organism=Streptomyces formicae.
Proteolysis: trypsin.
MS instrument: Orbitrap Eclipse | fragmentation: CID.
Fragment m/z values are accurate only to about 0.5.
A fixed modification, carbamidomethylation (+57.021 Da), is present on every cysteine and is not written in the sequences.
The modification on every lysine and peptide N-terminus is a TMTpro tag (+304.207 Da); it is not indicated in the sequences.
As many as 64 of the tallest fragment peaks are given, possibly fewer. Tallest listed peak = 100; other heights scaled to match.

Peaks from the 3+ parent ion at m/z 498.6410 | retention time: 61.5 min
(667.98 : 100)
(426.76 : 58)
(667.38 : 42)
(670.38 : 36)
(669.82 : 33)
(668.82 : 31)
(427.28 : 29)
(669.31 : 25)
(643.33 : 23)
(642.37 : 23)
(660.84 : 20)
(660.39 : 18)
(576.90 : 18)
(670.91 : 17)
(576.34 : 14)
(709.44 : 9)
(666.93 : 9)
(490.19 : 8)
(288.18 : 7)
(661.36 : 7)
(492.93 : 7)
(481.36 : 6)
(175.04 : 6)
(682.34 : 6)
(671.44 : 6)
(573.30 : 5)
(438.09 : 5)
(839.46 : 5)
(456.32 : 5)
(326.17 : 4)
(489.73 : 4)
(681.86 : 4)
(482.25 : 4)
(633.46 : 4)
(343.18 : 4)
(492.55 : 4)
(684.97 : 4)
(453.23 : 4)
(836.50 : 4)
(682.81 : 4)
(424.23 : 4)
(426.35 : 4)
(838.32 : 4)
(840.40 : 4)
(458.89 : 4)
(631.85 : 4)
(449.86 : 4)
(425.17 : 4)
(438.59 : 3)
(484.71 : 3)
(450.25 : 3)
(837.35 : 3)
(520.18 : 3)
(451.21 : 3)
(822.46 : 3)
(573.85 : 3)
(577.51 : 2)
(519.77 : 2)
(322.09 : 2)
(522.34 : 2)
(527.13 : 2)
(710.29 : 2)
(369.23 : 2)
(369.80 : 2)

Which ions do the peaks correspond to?
175.04 [y1 +R]; 343.18 [y3 +PA]; 456.32 [y4 +L]; 642.37 [y5 +W]; 426.76 [b2^2 +KD]; 576.34 [b4^2 +WL]; 660.84 [b6^2 +PA]; 709.44 [a1]

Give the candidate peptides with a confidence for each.
KDWLPAR (prob. 99%)

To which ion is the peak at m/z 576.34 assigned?
Identity of m/z 576.34: b4^2 - the first 4 residues (KDWL), charge 2+.

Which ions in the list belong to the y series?
y1, y3, y4 and y5.